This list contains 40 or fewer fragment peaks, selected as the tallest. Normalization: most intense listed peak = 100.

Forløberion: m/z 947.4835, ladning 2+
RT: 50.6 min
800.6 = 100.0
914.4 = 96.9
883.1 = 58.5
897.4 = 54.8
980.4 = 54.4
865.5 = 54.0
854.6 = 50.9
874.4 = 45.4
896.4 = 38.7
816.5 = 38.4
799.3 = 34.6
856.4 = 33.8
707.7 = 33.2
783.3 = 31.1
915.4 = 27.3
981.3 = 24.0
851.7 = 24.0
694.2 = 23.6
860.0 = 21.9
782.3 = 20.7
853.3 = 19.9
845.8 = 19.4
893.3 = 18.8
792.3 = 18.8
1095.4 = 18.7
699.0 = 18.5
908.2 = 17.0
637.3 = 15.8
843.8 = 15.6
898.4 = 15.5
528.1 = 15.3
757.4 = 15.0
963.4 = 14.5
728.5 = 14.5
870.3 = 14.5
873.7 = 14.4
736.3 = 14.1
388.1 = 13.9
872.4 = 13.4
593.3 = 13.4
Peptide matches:
1) GERARTKDC(cam)NLLGKFE, 99%
Modifications: carbamidomethylation on C9
Elemental formula: C79H132N26O26S
Monoisotopic mass: 1892.9527 Da
Error: -0.1 ppm
Explained intensity: 43%
Backbone bonds with an ion: 6 of 15
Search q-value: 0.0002
Precursor neutral mass: 1892.952 Da
Fragment ions: 593.3 is y5; 736.3 is b13++; 782.3 is b7-NH3; 799.3 is b7; 800.6 is b14++; 854.6 is y14++; 896.4 is b8-H2O; 914.4 is b8; 915.4 is b8 isotope; 963.4 is y8-NH3; 980.4 is y8; 981.3 is y8 isotope; 1095.4 is y9

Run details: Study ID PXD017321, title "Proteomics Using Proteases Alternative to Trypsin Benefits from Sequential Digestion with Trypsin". Derived from Schizosaccharomyces pombe OY26. Sample details: strain: oy26; material: whole cell lysate; extract: in-gel digest with GluC. Enzyme used for proteolysis: Glu-C. Peptides were fragmented with CID and the spectra were recorded on LTQ Orbitrap Elite. Expect fragment mass errors of up to 0.5 m/z.